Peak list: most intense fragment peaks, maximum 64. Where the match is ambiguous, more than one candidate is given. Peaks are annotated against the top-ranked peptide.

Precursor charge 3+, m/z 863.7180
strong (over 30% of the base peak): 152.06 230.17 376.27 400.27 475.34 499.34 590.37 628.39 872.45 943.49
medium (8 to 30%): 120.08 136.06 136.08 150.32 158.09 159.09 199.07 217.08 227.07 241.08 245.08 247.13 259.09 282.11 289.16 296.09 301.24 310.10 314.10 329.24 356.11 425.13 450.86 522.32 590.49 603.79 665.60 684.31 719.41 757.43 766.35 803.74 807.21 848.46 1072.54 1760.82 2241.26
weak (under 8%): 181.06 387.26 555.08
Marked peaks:
217.08,int ED-CO
227.07,int ED-H2O
230.17,tag ion
241.08,int EE-H2O
245.08,int ED
259.09,int EE
301.24,a1
329.24,b1
376.27,y1
400.27,b2
475.34,y2
499.34,b3
590.37,y3
628.39,b4
719.41,y4
757.43,b5
848.46,y5
872.45,b6
943.49,b7
1072.54,b8
Candidates, best first:
#1 [TMT6plex]-VAVEEDAES[Phospho]EDEEEEDVK[TMT6plex] | 0.99
PTMs: a TMT 6/10/11-plex tag on the N-terminus, phosphorylation on S9 and a TMT 6/10/11-plex tag on K18; Calculated monoisotopic mass: 2588.1308 Da; Error: +0.5 ppm; Intensity explained: 67%; From protein: Nucleophosmin (NPM1, P06748); Protein's organism: Homo sapiens; Specificity: one end was not made by the enzyme

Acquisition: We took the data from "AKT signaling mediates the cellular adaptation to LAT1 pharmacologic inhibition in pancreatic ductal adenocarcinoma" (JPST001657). Sampled organism(s): Homo sapiens. Experimental condition: strain: MIA PaCa-2; material: cells. The protein sample was treated with trypsin for digestion. The mass spectrometer was Q Exactive.